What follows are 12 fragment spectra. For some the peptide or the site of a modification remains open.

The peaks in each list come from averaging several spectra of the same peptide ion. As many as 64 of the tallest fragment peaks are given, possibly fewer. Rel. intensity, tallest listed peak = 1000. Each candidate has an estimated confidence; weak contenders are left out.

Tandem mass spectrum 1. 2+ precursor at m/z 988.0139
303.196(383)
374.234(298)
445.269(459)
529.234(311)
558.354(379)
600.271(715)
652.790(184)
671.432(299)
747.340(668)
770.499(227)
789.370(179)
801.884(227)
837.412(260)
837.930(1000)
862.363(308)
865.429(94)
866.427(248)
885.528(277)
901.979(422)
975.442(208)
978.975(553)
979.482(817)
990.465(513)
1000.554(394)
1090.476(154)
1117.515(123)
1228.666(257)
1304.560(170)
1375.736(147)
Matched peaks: y3 at 303.196, y4 at 374.234, y5 at 445.269, y6 at 558.354, y7 at 671.432, y8 at 770.499, y9 at 885.528, y10 at 1000.554, y12 at 1228.666, y13 at 1375.736, y16^2+ at 837.930, y17^2+ at 901.979, b5 at 529.234, b6 at 600.271, b7 at 747.340, b8 at 862.363, b9 at 975.442, b10 at 1090.476, b12 at 1304.560, b12^2+ at 652.790, parent-18^2+ at 978.975, parent-17^2+ at 979.482
Putative peptide: GDKPMAFDLDDVILAAVGK
Certainty: very strong, 99%
Alternatives: nothing close
Molecular formula: C88H143N21O28S

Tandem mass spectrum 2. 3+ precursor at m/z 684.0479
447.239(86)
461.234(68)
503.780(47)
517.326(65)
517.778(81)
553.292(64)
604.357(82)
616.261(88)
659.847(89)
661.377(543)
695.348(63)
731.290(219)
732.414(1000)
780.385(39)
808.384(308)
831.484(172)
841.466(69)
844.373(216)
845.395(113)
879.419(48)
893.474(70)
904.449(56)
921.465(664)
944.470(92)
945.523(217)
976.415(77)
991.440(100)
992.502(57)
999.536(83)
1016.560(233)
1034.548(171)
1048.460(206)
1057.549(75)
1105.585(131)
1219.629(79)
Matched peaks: y5 at 517.326, y6 at 604.357, y7 at 661.377, y8 at 732.414, y9 at 831.484, y10 at 945.523, y11 at 1016.560, b8 at 808.384, b9 at 921.465, b9^2+ at 461.234, b10 at 1034.548, b10^2+ at 517.778, b11 at 1105.585, b11^2+ at 553.292, b12 at 1219.629, b13^2+ at 659.847, y11-17 at 999.536, a8 at 780.385, a9 at 893.474
Putative peptide: GAVLSHENLIANVAGSSLGIK
Certainty: strong, 90%
Alternatives: nothing close
Molecular formula: C89H152N26O29

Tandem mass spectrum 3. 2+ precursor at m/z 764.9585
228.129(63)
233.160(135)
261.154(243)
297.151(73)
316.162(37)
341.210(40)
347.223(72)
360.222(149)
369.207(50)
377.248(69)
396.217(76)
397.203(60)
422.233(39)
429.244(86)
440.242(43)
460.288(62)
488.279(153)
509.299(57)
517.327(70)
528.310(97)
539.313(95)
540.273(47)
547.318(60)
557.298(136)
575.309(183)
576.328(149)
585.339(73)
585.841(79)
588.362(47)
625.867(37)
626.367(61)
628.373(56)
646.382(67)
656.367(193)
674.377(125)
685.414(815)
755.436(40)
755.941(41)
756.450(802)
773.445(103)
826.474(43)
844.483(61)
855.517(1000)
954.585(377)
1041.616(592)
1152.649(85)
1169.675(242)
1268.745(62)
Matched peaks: y3 at 347.223, y5 at 517.327, y6 at 588.362, y7 at 685.414, y8 at 756.450, y9 at 855.517, y10 at 954.585, y11 at 1041.616, y12 at 1169.675, y12^2+ at 585.339, y13 at 1268.745, b2 at 261.154, b3 at 360.222, b4 at 488.279, b5 at 575.309, b6 at 674.377, b7 at 773.445, b8 at 844.483, y12-17 at 1152.649, y13-18^2+ at 625.867, b5-18 at 557.298, b6-18 at 656.367, b7-18 at 755.436, b8-18 at 826.474, a2 at 233.160, a4 at 460.288, a5 at 547.318, a6 at 646.382, parent-18^2+ at 755.941, VQ internal at 228.129, APAG internal at 297.151, LVQ internal at 341.210, PAGIT internal at 440.242, PAGITV internal at 539.313, y12^2+ isotope at 585.841
Putative peptide: FLVQSVVAPAGITVK
Certainty: very strong, 99%
Alternatives: nothing close
Molecular formula: C72H121N17O19

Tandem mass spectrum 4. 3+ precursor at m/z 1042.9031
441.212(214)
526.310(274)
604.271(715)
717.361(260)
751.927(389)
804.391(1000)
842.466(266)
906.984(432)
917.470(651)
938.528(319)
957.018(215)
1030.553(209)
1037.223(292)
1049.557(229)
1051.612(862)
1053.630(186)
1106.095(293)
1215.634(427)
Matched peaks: y3 at 441.212, y4 at 604.271, y5 at 717.361, y6 at 804.391, y7 at 917.470, y8 at 1030.553, y10 at 1215.634, b9 at 938.528, b10 at 1051.612, b10^2+ at 526.310, b16^2+ at 842.466, b17^2+ at 906.984, b15-18^2+ at 751.927, parent-17^3+ at 1037.223
Putative peptide: GNRPSLSLLLPTLSAYEVGQLLSIYEHR
Certainty: strong, 90%
Alternatives: nothing close
Molecular formula: C141H228N38O42

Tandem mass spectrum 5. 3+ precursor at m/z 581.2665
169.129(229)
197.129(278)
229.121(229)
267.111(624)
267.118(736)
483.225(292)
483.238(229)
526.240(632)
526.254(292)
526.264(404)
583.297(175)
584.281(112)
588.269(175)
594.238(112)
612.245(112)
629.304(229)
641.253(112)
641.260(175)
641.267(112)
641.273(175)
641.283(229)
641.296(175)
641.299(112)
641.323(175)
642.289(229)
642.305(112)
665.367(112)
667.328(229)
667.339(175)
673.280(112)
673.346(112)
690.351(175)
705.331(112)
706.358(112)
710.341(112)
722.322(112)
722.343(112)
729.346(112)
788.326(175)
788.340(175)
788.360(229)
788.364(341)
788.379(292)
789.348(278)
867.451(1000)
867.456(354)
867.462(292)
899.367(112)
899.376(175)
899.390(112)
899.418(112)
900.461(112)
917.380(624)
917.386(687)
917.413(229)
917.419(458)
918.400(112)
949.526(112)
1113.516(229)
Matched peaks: y4 at 526.240, y5 at 641.273, y6 at 788.340, y7 at 917.380, y9 at 1113.516, b6 at 629.304, y7-18 at 899.376, y11-17^2+ at 641.283, b5-18 at 483.225, b6-17 at 612.245, PVEFD internal at 588.269
Putative peptide: ELSNGQPVEFDGYMR
Certainty: strong, 90%
Alternatives: nothing close
Molecular formula: C75H112N20O26S

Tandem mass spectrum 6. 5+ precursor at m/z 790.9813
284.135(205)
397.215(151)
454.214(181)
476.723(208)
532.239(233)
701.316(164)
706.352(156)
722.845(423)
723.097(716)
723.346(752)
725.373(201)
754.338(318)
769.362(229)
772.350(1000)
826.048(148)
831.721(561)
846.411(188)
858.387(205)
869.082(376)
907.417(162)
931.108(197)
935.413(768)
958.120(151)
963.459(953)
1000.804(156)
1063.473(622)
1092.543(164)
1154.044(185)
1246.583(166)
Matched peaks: y10 at 1092.543, y12^2+ at 706.352, y20^3+ at 769.362, y21^2+ at 1246.583, y22^3+ at 869.082, y23^3+ at 931.108, y24^3+ at 963.459, b6 at 701.316, b7 at 772.350, b8 at 935.413, b9 at 1063.473, b9^2+ at 532.239, b7-18 at 754.338, a8 at 907.417, PW internal at 284.135, PWI internal at 397.215
Putative peptide: FVEHSTAYQPWIWNTGNHEIEYRPDLGETSVFK
Certainty: strong, 90%
Alternatives: nothing close
Molecular formula: C182H256N46O54

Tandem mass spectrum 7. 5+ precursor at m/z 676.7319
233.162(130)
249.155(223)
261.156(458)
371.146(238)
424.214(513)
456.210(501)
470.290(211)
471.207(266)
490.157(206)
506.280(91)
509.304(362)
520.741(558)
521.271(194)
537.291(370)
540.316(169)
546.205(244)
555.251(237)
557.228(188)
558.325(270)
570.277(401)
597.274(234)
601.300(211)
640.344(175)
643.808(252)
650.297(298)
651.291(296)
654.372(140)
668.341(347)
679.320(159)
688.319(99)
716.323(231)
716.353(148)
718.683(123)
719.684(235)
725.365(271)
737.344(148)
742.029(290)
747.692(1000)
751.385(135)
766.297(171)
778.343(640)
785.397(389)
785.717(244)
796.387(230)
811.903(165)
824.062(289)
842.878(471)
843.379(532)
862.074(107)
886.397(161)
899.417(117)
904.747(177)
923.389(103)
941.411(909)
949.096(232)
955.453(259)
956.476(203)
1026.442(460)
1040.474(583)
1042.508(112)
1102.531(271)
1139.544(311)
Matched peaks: y4 at 456.210, y6 at 650.297, y7 at 778.343, y8 at 941.411, y8^2+ at 471.207, y9 at 1040.474, y9^2+ at 520.741, y10^2+ at 570.277, y11^2+ at 643.808, y12^2+ at 679.320, y15^2+ at 842.878, y16^2+ at 899.417, y19^3+ at 718.683, y20^3+ at 747.692, y21^3+ at 785.397, y23^3+ at 862.074, y25^3+ at 904.747, b2 at 261.156, b3 at 424.214, b4 at 537.291, b5 at 668.341, b6 at 725.365, b7 at 796.387, b9 at 1026.442, b10 at 1139.544, y8-18 at 923.389, a2 at 233.162, a4 at 509.304, a5 at 640.344, LDKL internal at 470.290, LYLM internal at 521.271, PDDAF internal at 546.205, y15^2+ isotope at 843.379
Putative peptide: FLYLMGADDISLDKLPDDAFVVYQGHHGDK
Certainty: very strong, 99%
Alternatives: nothing close
Molecular formula: C154H227N37O47S

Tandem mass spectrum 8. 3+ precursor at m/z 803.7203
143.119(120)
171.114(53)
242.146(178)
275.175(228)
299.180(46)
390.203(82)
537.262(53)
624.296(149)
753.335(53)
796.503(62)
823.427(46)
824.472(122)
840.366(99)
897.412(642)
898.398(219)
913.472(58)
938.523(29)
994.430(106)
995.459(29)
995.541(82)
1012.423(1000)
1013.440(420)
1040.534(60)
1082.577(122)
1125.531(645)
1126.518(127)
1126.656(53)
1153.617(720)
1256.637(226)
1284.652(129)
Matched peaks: y3 at 275.175, y4 at 390.203, y5 at 537.262, y6 at 624.296, y7 at 753.335, y8 at 840.366, y9 at 897.412, y10 at 1012.423, y11 at 1125.531, b2 at 171.114, b3 at 242.146, b9 at 824.472, b10 at 938.523, b11 at 995.541, b12 at 1082.577, b13 at 1153.617, b14 at 1284.652, y10-18 at 994.430, a2 at 143.119, y10 isotope at 1013.440, y11 isotope at 1126.518
Putative peptide: GLAAGLRGQNGSAMIDGSESFDGAK
Certainty: very strong, 99%
Alternatives: nothing close
Molecular formula: C99H161N31O37S

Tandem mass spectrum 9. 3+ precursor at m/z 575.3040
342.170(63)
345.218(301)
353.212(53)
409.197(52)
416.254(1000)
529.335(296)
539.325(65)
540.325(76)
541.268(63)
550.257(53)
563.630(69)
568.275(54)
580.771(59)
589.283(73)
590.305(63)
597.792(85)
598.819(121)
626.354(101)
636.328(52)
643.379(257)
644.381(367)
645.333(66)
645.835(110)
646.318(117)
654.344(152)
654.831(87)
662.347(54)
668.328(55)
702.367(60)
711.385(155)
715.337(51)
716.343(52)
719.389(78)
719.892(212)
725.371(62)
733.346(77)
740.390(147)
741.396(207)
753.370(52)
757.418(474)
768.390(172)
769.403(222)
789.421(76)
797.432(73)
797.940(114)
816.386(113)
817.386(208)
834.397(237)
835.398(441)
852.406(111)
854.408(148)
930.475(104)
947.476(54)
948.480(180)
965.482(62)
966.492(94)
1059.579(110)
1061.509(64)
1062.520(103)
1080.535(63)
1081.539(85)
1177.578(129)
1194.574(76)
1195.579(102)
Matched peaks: y3 at 345.218, y4 at 416.254, y5 at 529.335, y6 at 643.379, y10 at 1059.579, y11^2+ at 598.819, y13^2+ at 719.892, y14^2+ at 769.403, y15^2+ at 797.940, b9 at 966.492, b10 at 1081.539, b10^2+ at 541.268, b11 at 1195.579, b12^2+ at 654.831, y6-17 at 626.354, y7-17 at 741.396, y11-17^2+ at 590.305, y12-18^2+ at 654.344, y13-17^2+ at 711.385, y15-17^2+ at 789.421, b8-18 at 835.398, b9-18 at 948.480, b11-18 at 1177.578, b11-18^2+ at 589.283, b12-18^2+ at 645.835, b12-17^2+ at 646.318
Putative peptide: EGVIQ[Deamidated]HSTIN[Deamidated]NLAIGR
Certainty: weak, 55%
Alternatives: EGVIQ[Deamidated]HSTINN[Deamidated]LAIGR, very weak, 35%; EGVIQHSTIN[Deamidated]N[Deamidated]LAIGR, very weak, 10%
Positional isomers that this scan does not fully resolve.

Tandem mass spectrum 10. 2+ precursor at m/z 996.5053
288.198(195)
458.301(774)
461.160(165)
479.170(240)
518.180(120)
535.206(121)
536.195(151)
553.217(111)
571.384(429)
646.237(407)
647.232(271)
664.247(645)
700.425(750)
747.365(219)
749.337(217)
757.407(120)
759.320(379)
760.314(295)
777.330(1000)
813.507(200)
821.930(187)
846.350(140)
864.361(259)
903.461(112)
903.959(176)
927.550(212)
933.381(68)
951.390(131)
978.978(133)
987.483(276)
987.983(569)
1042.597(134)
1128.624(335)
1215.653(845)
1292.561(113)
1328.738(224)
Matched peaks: y2 at 288.198, y4 at 458.301, y5 at 571.384, y6 at 700.425, y7 at 813.507, y8 at 927.550, y10 at 1128.624, y11 at 1215.653, y12 at 1328.738, y14^2+ at 757.407, y15^2+ at 821.930, y16^2+ at 903.461, b4 at 479.170, b5 at 536.195, b6 at 664.247, b7 at 777.330, b8 at 864.361, b9 at 951.390, b12 at 1292.561, b4-18 at 461.160, b5-18 at 518.180, b6-18 at 646.237, b7-18 at 759.320, b8-18 at 846.350, b9-18 at 933.381, a7 at 749.337, parent-18^2+ at 987.483, parent-17^2+ at 987.983, b6-18 isotope at 647.232, b7-18 isotope at 760.314, y16^2+ isotope at 903.959
Putative peptide: EGYEGQISSNNIEIGIIR
Certainty: very strong, 99%
Alternatives: nothing close
Molecular formula: C85H138N24O31

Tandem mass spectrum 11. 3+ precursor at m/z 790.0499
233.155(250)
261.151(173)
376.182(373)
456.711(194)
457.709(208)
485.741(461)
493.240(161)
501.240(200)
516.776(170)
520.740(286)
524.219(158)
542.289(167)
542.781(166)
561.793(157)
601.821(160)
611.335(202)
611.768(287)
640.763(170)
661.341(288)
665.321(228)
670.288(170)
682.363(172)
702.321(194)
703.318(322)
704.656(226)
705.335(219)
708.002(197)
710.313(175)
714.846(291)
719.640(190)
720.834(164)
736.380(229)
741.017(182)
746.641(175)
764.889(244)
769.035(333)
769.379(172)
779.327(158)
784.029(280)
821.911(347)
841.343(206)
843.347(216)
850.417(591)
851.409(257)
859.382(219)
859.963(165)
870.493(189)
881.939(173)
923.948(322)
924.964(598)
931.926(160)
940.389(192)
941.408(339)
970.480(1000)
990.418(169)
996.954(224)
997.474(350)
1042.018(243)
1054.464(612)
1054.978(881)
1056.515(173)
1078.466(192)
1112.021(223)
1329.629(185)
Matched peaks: y6 at 736.380, y8 at 970.480, y8^2+ at 485.741, y9^2+ at 542.289, y11 at 1329.629, y11^2+ at 665.321, y12^2+ at 714.846, y17^2+ at 996.954, y18^2+ at 1054.464, y18^3+ at 703.318, y19^3+ at 741.017, b2 at 261.151, b3 at 376.182, b5 at 670.288, b7 at 841.343, b8 at 940.389, b15-18^2+ at 843.347, a2 at 233.155, parent-18^3+ at 784.029, y9^2+ isotope at 542.781, y18^2+ isotope at 1054.978
Putative peptide: FLDM[Oxidation]FGNVVMDIPHALFEEK
Certainty: strong, 90%
Alternatives: nothing close
Molecular formula: C109H162N24O31S2

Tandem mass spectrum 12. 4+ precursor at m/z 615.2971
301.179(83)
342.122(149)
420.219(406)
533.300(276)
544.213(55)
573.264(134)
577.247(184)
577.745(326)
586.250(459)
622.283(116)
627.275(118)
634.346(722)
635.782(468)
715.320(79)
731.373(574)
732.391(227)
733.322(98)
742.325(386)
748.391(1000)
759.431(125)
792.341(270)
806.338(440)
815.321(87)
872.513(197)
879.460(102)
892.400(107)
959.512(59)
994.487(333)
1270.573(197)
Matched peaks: y3 at 420.219, y4 at 533.300, y5 at 634.346, y6 at 748.391, b6 at 622.283, b11^2+ at 586.250, b12 at 1270.573, b12^2+ at 635.782, b15^2+ at 806.338, y6-17 at 731.373, b11-18^2+ at 577.247, b11-17^2+ at 577.745, b12-17^2+ at 627.275, PDE internal at 342.122
Putative peptide: ELNAGHAPHDEVPDEVNTILC[Carbamidomethyl]K
Certainty: strong, 90%
Alternatives: nothing close
Molecular formula: C104H164N30O37S

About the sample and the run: The biological source of the sample is Zea mays. Acquired with CID fragmentation.